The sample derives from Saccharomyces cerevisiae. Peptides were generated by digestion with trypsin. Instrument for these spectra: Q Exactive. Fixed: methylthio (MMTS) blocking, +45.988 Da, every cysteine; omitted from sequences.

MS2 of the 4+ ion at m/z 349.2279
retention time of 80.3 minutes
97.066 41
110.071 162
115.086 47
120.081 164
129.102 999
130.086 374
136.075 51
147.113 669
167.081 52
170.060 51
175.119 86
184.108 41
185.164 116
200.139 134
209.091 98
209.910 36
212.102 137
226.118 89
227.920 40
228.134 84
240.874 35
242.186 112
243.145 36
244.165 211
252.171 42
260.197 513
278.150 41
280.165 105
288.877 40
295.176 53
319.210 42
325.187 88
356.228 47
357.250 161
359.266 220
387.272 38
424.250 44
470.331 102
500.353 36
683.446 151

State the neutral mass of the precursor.
(m/z − 1.00728) × 4 = 1392.882 Da.

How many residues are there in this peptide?
12 amino acid residues.

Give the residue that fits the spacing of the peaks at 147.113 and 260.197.
The gap comes to 113.084. The residue that fits is leucine or isoleucine (L/I), residue mass 113.084.

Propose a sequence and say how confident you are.
NKINLKPNIVLK
Estimated confidence: 99%

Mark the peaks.
129.10  y1-H2O
130.09  y1-NH3
147.11  y1
226.12  b2-NH3
242.19  y2-H2O
243.15  b2
260.20  y2
325.19  PNI internal
356.23  b3
359.27  y3
683.45  y6

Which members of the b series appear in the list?
b2 and b3.

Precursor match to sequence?
The calculated m/z is 349.2277, so the error is +0.6 ppm.

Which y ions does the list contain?
y1, y2, y3 and y6.